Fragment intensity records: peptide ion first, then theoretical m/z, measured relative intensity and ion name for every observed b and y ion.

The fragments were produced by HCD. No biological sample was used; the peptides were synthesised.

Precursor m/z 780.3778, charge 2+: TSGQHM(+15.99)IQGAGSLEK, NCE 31
593.80:100 "y11 2+"
661.35:84 "y7"
902.49:69 "y9"
147.11:66 "y1"
276.16:60 "y2"
511.23:59 "b5"
789.41:47 "y8"
533.29:42 "y5"
686.34:42 "y13 2+"
1186.59:41 "y11"
899.40:41 "b8"
658.26:39 "b6"
1049.53:38 "y10"
389.24:31 "y3"
189.09:25 "b2"
729.85:22 "y14 2+"
1027.46:22 "b10"
476.27:21 "y4"
374.17:20 "b4"
1171.52:17 "b12"
604.33:17 "y6"
1413.64:14 "b14"
586.26:12 "b12 2+"

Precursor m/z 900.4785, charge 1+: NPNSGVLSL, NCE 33
212.10:100 "b2"
569.27:69 "b6"
470.20:42 "b5"
326.15:28 "b3"
413.18:23 "b4"
219.13:15 "y2"
786.44:14 "y8"
682.35:12 "b7"
332.22:7 "y3"
769.38:7 "b8"
575.34:2 "y6"
132.10:1 "y1"

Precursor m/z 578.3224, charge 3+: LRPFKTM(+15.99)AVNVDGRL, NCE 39
345.22:100 "y3"
673.36:88 "y6"
132.10:58 "y1"
270.19:39 "b2"
460.25:38 "y4"
642.41:32 "b5"
559.32:29 "y5"
772.43:28 "y7"
514.31:24 "b4"
843.47:23 "y8"
481.27:17 "b8 2+"
372.23:12 "b6 2+"
445.75:6 "b7 2+"
743.46:5 "b6"
288.20:3 "y2"
530.80:2 "b9 2+"
732.39:2 "y13 2+"
321.71:2 "b5 2+"
337.19:1 "y6 2+"

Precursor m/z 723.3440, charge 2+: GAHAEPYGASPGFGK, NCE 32
980.48:100 "y10"
505.28:96 "y5"
266.12:78 "b3"
466.20:73 "b5"
337.16:54 "b4"
1180.56:25 "y12"
659.31:24 "y13 2+"
592.31:23 "y6"
1109.53:22 "y11"
204.13:19 "y2"
720.37:15 "y8"
941.41:13 "b10"
351.20:10 "y3"
408.22:9 "y4"
854.38:9 "b9"
883.43:7 "y9"
147.11:6 "y1"
1095.49:5 "b12"
663.35:4 "y7"
726.32:4 "b7"
783.34:4 "b8"
1242.55:4 "b13"
563.26:2 "b6"
1299.58:2 "b14"
471.21:1 "b10 2+"
490.75:1 "y10 2+"
427.69:1 "b9 2+"

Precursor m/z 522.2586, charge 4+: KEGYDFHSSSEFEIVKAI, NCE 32
634.26:100 "b11 2+"
430.30:58 "y4"
331.23:57 "y3"
543.39:39 "y5"
707.80:34 "b12 2+"
569.74:24 "b10 2+"
772.32:22 "b13 2+"
672.43:17 "y6"
482.71:14 "b8 2+"
132.10:13 "y1"
526.23:13 "b9 2+"
272.20:12 "y5 2+"
593.26:11 "b5"
439.20:9 "b7 2+"
877.38:7 "b7"
740.33:7 "b6"
203.14:6 "y2"
878.40:4 "b15 2+"
258.14:4 "b2"
964.42:3 "b8"
1267.52:3 "b11"
215.65:2 "y4 2+"
410.25:2 "y7 2+"
828.86:2 "b14 2+"
478.23:1 "b4"
819.50:1 "y7"
1051.45:1 "b9"
315.17:1 "b3"

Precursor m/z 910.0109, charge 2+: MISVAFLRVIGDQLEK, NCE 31
1302.72:100 "b12"
147.11:67 "y1"
787.95:57 "y14 2+"
1130.68:55 "b10"
276.16:50 "y2"
1388.79:47 "y12"
1672.91:46 "b15"
1430.78:45 "b13"
517.30:44 "y4"
1574.89:44 "y14"
689.35:43 "y6"
901.50:41 "y8"
332.16:39 "b3"
1543.87:39 "b14"
245.13:37 "b2"
1317.75:35 "y11"
389.24:30 "y3"
1187.70:25 "b11"
918.52:22 "b8"
1017.59:21 "b9"
744.43:19 "y13 2+"
844.49:19 "y15 2+"
1170.68:17 "y10"
802.43:13 "y7"
1487.86:13 "y13"
1057.60:11 "y9"
694.90:11 "y12 2+"
659.38:9 "y11 2+"
772.44:7 "b14 2+"

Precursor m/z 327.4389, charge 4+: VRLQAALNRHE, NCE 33
555.26:100 "y4"
256.18:75 "b2"
668.35:44 "y5"
370.20:40 "y6 2+"
334.68:36 "y5 2+"
285.12:25 "y2"
148.06:23 "y1"
369.26:18 "b3"
739.38:17 "y6"
441.22:16 "y3"
405.71:11 "y7 2+"
497.32:9 "b4"
278.14:6 "y4 2+"
810.42:6 "y7"
568.36:3 "b5"